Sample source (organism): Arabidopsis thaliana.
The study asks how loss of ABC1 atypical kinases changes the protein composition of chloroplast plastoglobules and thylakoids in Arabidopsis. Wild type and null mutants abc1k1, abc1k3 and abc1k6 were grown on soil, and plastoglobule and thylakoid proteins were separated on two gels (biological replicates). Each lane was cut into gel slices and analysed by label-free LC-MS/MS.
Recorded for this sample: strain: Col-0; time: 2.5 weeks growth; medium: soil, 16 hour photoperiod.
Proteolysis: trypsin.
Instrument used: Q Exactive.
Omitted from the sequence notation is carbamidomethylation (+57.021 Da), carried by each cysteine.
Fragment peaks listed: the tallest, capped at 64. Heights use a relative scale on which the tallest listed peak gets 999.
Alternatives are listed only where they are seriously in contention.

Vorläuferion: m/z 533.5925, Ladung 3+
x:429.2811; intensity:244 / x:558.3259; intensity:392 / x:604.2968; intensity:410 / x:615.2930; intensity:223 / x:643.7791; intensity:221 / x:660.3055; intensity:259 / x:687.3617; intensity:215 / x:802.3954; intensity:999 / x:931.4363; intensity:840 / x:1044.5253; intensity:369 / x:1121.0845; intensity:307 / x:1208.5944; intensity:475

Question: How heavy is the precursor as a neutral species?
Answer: 1597.756 Da [(m/z − 1.00728) × 3].

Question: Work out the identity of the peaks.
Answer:
802.3954  y7
931.4363  y8
604.2968  y10++
558.3259  y5
1044.5253  y9
660.3055  y11-NH3++
429.2811  y4
687.3617  y6

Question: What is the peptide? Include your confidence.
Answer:
1. VYEYIEDEEGKPK | firm, 99%